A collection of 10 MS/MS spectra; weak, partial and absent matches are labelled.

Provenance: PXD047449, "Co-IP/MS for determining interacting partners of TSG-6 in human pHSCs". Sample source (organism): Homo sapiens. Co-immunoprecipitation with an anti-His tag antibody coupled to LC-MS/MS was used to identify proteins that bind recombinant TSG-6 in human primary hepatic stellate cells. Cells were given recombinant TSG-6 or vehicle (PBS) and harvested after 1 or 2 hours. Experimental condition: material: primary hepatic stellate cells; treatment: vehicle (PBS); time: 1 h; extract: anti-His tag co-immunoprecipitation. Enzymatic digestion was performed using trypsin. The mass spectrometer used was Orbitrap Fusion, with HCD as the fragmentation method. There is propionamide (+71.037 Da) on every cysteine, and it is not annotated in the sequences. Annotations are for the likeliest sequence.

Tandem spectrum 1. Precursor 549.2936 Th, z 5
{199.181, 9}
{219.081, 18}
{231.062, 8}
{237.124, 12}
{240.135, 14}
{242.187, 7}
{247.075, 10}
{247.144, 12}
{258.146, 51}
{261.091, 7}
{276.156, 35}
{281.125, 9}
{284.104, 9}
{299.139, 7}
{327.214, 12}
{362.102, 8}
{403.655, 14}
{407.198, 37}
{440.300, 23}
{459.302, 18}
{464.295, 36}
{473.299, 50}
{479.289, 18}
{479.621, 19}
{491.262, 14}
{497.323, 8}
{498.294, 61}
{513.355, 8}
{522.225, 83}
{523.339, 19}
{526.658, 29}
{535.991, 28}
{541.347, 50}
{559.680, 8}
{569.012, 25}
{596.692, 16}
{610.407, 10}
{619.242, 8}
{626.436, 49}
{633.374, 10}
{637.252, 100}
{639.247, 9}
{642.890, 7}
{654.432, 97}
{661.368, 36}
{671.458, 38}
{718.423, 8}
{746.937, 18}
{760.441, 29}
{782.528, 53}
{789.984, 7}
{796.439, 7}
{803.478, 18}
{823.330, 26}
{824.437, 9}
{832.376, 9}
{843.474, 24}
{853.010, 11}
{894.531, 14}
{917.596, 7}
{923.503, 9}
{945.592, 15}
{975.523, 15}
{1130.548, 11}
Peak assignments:
mz,ion
219.081,internal DM-CO
231.062,internal DD
242.187,internal LK
247.075,internal DM
258.146,y2-H2O
261.091,internal ME
276.156,y2
327.214,b3
362.102,internal DDM
403.655,y6-NH3 2+
407.198,y3
440.300,b4
464.295,b8-H2O 2+
473.299,b8 2+
513.355,a5
522.225,y4
523.339,b5-H2O
541.347,b5
569.012,b15 3+
619.242,y5-H2O
626.436,a6
637.252,y5
642.890,b11 2+
654.432,b6
782.528,b7
823.330,y6
853.010,b15 2+
894.531,b16-H2O 2+
917.596,a8
945.592,b8
Best match: RGILTLKYPIEHGIITNWDDMEK (confidence 0.99)
Precursor mass error: +3.8 ppm
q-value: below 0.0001
Observed mass: 2741.432 Da
Order taken from the database: R1-I3, P9-E11, H12-I15, T16-N17, E22-K23

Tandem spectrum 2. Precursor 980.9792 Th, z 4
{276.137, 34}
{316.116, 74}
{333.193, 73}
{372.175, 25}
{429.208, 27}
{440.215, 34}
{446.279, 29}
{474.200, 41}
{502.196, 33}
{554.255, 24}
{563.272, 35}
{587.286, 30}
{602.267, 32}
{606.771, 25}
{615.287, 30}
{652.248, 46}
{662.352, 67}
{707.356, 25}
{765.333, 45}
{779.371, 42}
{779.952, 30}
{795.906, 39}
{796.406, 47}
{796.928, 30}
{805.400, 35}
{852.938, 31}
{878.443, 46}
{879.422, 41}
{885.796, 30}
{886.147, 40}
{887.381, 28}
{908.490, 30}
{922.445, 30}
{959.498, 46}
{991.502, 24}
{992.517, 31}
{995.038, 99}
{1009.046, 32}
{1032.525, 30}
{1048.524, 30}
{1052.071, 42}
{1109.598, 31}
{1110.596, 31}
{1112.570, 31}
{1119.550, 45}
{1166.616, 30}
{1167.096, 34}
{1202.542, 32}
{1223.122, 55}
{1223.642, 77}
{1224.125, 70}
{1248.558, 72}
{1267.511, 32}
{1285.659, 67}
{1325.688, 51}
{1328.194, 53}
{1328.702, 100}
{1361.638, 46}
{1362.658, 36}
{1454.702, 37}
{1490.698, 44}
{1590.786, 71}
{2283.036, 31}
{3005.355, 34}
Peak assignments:
mz,ion
316.116,b3
333.193,y2
440.215,internal DPLN
446.279,y3
474.200,a4
502.196,b4
554.255,internal PLNDN
587.286,a5
615.287,b5
662.352,y5
795.906,y13 2+
796.406,y13 2+ isotope
885.796,y23 3+
908.490,y7
959.498,y16 2+
995.038,y17 2+
1223.122,y21 2+
1325.688,y11
1328.194,y23 2+
1328.702,y23 2+ isotope
1590.786,y13
Best match: ADEWLM(ox)KNM(ox)DPLNDNIATLLHQSSDKFVSELWK (confidence 0.90)
Precursor mass error: +3.0 ppm
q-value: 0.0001
Source protein: Myosin-9 (MYH9, P35579)
Location: 581-613
Observed mass: 3919.888 Da
Order taken from the database: A1-E3, M6-D10, P11-L12, N13-I16, T18-L20, H21-Q22, S23-K26, F27-V28, S29-E30, W32-K33

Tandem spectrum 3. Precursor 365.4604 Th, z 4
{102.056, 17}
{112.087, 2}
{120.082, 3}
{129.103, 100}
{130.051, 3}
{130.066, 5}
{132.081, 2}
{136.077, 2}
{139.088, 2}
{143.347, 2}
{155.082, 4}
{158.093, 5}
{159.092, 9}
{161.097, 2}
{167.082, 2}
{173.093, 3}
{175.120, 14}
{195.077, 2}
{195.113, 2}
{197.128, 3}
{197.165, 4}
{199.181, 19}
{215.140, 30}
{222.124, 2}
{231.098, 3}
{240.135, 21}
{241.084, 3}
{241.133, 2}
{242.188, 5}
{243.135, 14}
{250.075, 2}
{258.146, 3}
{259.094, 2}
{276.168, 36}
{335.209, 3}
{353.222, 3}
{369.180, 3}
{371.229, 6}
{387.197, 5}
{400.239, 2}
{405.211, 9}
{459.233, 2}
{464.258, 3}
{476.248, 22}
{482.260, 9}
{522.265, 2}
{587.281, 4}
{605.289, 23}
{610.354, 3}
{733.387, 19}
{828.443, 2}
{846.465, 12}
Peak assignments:
mz,ion
102.056,Imm-E
112.087,Imm-R-NH3
158.093,y1-NH3
175.120,y1
199.181,a2
276.168,y2
353.222,internal EKL-H2O
371.229,internal EKL
387.197,y3-H2O
405.211,y3
476.248,y4
587.281,y5-H2O
605.289,y5
733.387,y6
846.465,y7
Best match: LLEEKLKEAETR (confidence 0.99)
Precursor mass error: +2.4 ppm
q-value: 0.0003
Source protein: Tropomyosin beta chain (TPM2, P07951)
Location: 227-238
Observed mass: 1457.812 Da
Order taken from the database: L1-K5

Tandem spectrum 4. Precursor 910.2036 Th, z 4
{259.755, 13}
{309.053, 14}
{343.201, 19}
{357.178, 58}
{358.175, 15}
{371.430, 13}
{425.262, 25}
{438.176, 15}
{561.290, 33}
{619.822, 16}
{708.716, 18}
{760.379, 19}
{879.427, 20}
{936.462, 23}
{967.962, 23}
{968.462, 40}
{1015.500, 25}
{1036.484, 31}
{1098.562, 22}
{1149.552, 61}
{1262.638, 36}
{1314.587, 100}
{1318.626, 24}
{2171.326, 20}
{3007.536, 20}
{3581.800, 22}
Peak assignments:
mz,ion
357.178,b3
358.175,internal DNK
425.262,y3
438.176,internal GDHQ
760.379,b13 2+
967.962,y15 2+
968.462,y15 2+ isotope
1015.500,y16-H2O 2+
1036.484,b9
1149.552,b10
1262.638,b11
Best match: IDQLEGDHQLIQEALIFDNKHTNYTM(ox)EHIR (confidence 0.60)
Observed mass: 3636.785 Da

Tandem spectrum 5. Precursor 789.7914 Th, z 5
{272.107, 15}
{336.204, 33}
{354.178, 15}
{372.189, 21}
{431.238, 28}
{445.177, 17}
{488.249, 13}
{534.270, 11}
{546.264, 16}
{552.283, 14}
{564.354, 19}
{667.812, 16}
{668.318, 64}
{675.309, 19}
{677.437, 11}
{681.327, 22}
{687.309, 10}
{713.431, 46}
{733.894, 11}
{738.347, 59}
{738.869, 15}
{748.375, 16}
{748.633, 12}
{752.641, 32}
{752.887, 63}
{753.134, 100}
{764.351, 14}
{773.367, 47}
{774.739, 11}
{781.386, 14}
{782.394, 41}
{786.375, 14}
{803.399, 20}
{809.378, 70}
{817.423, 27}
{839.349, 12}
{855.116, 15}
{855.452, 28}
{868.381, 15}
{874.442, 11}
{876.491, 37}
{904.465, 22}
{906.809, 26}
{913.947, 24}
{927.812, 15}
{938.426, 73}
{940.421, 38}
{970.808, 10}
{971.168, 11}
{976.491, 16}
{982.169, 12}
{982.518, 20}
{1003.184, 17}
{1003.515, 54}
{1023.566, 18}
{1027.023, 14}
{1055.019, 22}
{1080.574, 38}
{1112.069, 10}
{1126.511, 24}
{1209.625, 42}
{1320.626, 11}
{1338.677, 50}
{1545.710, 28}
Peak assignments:
mz,ion
336.204,b3
431.238,y4
445.177,internal PEAM(ox)
488.249,y9 2+
534.270,b5-H2O
546.264,y5
552.283,b5
675.309,y6
681.327,b6
687.309,internal PEAM(ox)LE
738.347,b7
764.351,y15-H2O 2+
773.367,y15 2+
781.386,a8
786.375,precursor-NH3 5+
803.399,y7
809.378,b8
817.423,y24 3+
855.116,y25 3+
855.452,y25 3+ isotope
874.442,y8
913.947,y18 2+
927.812,y27 3+
938.426,b9
970.808,y28 3+
1003.184,y29 3+
1003.515,y29 3+ isotope
1055.019,y21 2+
1320.626,y12
1545.710,y15
Best match: VHVSEEGAEPEAM(ox)LEVLGPKPALPAGTEDTAKEDAANR (confidence 0.99)
Precursor mass error: +2.5 ppm
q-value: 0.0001
Source protein: Gelsolin (GSN, Q3SX14)
Location: 207-244
Observed mass: 3943.921 Da
Order taken from the database: V1-V3, S4-E5, A12-M13, E15-L17, G18-K20, P21-L23, P24-G26, T27-D29, A35-R38

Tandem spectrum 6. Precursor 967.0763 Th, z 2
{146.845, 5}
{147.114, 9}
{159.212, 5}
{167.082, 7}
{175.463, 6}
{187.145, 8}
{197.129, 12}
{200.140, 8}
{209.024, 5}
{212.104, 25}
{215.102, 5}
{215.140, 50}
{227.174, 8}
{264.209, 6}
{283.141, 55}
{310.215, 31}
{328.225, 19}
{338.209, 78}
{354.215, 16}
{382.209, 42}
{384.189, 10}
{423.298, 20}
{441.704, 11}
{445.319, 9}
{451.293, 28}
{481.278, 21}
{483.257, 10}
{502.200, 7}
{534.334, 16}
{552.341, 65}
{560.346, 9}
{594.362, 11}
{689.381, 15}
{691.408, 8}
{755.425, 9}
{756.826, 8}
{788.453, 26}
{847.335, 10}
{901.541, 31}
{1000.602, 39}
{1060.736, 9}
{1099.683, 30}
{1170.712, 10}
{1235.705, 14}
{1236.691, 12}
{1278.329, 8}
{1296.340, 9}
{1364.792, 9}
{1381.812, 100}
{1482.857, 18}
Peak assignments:
mz,ion
147.114,y1
187.145,internal LT-CO
197.129,a2
200.140,internal AK
212.104,internal PN
215.140,internal LT
227.174,internal LL
283.141,internal PNA
310.215,a3
328.225,internal LLT
338.209,b3
382.209,internal PNAV
384.189,internal TPNA
423.298,a4
445.319,y4
451.293,b4
481.278,internal PNAVV
534.334,b5-H2O
552.341,b5
560.346,y5
594.362,internal PNAVVI
689.381,y6
691.408,y13 2+
788.453,y7
901.541,y8
1000.602,y9
1099.683,y10
1170.712,y11
1364.792,y13-NH3
1381.812,y13
1482.857,y14
Best match: (pyro)-QLLLTPNAVVIVEDAKVK (confidence 0.99)
Precursor mass error: +4.4 ppm
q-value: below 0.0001
Source protein: Unconventional myosin-Ic (MYO1C, O00159)
Location: 939-956
Observed mass: 1932.138 Da
Order taken from the database: Q1-L3, P6-N7, A15-V17

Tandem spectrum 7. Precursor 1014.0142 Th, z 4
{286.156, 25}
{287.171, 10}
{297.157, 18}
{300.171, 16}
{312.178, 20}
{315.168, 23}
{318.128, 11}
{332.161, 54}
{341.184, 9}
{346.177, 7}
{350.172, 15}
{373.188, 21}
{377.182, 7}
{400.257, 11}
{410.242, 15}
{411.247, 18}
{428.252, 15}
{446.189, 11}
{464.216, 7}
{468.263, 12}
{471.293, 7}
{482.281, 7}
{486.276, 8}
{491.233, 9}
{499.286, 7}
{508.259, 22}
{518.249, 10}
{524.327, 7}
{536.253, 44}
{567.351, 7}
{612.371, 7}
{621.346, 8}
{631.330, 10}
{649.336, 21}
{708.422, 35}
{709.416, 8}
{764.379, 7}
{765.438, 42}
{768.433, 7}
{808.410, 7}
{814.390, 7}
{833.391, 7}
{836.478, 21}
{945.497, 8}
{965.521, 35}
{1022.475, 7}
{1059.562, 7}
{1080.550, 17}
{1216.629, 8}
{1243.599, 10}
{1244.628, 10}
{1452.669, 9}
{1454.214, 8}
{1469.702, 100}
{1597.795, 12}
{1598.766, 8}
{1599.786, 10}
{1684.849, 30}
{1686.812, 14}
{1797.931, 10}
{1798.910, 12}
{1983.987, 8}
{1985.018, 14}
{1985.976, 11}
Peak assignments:
mz,ion
286.156,internal VW
300.171,internal WI
312.178,y2
315.168,internal IGGS
318.128,internal MW
332.161,b3-H2O
350.172,b3
373.188,internal SVW
377.182,internal TFQ
411.247,y3
446.189,internal QMW
464.216,internal STFQ
486.276,internal SVWI
508.259,a4
518.249,b4-H2O
524.327,y4
536.253,b4
621.346,a5
631.330,b5-H2O
649.336,b5
708.422,y6
765.438,y7
836.478,y8
945.497,b9-H2O
965.521,y9
1080.550,y10
1216.629,b12-H2O
1243.599,y11
1452.669,y13-NH3
1469.702,y13
1597.795,y14
1684.849,y15
1797.931,y16
1983.987,y17
Best match: YSVWIGGSILASLSTFQQMWISKPEYDEAGPSIVHR (confidence 0.90)
Precursor mass error: +3.3 ppm
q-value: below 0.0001
Source protein: Actin, gamma-enteric smooth muscle (ACTG2, P63267)
Location: 338-373
Observed mass: 4052.028 Da
Order taken from the database: Y1-V3, G6-M19, P24-E25, P31-S32, H35-R36

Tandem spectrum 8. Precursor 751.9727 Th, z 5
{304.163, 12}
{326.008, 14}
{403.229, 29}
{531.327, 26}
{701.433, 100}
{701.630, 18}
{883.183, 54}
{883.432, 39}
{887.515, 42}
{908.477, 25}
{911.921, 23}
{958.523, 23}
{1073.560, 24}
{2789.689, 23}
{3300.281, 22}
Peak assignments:
mz,ion
304.163,y2
403.229,y3
531.327,y4
701.433,y6
887.515,y7
Best match: NLSQILSDREEIAHNMQSTLDDATDAWGIKVER (confidence 0.60)
Observed mass: 3754.827 Da

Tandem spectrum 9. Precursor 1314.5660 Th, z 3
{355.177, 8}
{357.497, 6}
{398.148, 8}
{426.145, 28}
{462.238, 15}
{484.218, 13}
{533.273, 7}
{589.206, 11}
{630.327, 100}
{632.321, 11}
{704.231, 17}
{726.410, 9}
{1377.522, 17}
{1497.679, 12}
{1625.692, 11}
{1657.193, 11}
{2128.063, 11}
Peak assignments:
mz,ion
355.177,internal PAW
398.148,a3
426.145,b3
462.238,y3
484.218,internal PAWE
533.273,y4
589.206,b4
630.327,y5
704.231,b5
1377.522,b11
Best match: (ac)-MDHYDSQQTNDYM(ox)QPEEDWDRDLLLDPAWEK (confidence 0.60)
Observed mass: 3940.676 Da

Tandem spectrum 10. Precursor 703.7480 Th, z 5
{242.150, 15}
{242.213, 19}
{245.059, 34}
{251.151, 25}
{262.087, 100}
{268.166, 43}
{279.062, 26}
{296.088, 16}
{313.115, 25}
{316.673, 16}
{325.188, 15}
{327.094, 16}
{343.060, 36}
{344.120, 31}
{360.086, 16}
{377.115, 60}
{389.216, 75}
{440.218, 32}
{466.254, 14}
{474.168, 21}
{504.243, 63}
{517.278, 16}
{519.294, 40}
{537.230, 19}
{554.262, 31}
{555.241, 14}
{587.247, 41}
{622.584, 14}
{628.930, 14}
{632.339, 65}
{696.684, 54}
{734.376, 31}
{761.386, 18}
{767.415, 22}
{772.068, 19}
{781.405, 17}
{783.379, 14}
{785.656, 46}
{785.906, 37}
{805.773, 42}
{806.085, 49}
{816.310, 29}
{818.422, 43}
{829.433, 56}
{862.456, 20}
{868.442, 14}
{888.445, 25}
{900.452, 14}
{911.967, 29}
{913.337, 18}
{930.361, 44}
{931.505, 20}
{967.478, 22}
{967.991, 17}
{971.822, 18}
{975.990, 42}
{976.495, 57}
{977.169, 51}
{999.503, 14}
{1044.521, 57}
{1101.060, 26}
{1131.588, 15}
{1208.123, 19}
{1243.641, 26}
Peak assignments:
mz,ion
245.059,b2-NH3
251.151,internal LH
262.087,b2
313.115,b3-CH4SO
316.673,y5 2+
325.188,internal PLN
344.120,internal NDN
360.086,b3-NH3
377.115,b3
389.216,y3
440.218,internal DPLN
466.254,y7 2+
474.168,b4
504.243,y4
554.262,internal PLNDN
587.247,b5
632.339,y5
696.684,y17 3+
734.376,y18 3+
767.415,y12 2+
772.068,y19 3+
816.310,b7
818.422,y6
829.433,y21 3+
862.456,y22 3+
868.442,y14 2+
911.967,y15 2+
913.337,b8-NH3
930.361,b8
931.505,y7
967.478,y16-NH3 2+
975.990,y16 2+
976.495,y16 2+ isotope
1044.521,y17 2+
1101.060,y18 2+
1131.588,y9
1208.123,y20 2+
1243.641,y21 2+
Best match: NM(ox)DPLNDNVATLLHQSSDRFVAELWKDVDR (confidence 0.99)
Precursor mass error: +2.5 ppm
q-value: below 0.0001
Source protein: Myosin-10 (MYH10, P35580)
Location: 595-624
Observed mass: 3513.704 Da
Order taken from the database: N1-M2, N6-D7, S17-D18, R19-V21, A22-E23, V28-R30